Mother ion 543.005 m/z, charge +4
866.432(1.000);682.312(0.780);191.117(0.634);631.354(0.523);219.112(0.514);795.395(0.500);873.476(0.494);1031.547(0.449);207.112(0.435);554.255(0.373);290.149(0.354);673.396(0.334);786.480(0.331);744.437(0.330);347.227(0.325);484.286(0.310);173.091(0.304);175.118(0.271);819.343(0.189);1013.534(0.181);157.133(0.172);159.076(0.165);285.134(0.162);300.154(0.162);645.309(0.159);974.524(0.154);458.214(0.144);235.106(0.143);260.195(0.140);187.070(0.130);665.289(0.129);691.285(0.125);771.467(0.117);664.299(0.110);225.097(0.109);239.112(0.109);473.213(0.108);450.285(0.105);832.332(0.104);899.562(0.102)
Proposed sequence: ATSFTHAM(+15.99)QM(+15.99)GTEIFHSLK
Match confidence: 0.99
Mods: oxidation on M8 and oxidation on M10
Chemical formula: C94H145N25O30S2
Monoisotopic mass: 2168.0031 Da
Matched intensity: 31%
Backbone bonds with an ion: 9 of 18
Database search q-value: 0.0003
Protein: Enolase (eno, A5FN12)
Taxon: Flavobacterium johnsoniae
Neutral mass: 2167.991 Da
Order not shown by the fragments: A1-T2, S3-M10, L18-K19
Peaks accounted for:
mz,ion
631.354,y5
873.476,y7
1031.547,y9
744.437,y6
347.227,y3
484.286,y4
173.091,b2
1013.534,y9-H2O
645.309,y11-NH3^2
974.524,y8
260.195,y2
473.213,SFTH internal

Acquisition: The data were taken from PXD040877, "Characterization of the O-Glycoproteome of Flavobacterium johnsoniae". Taxonomy: Flavobacterium johnsoniae UW101. Sample details: strain: UW101; material: soluble fraction; extract: SDS-PAGE gel bands, trypsin digest. The digestion used trypsin. MS/MS acquired on Orbitrap Fusion Lumos.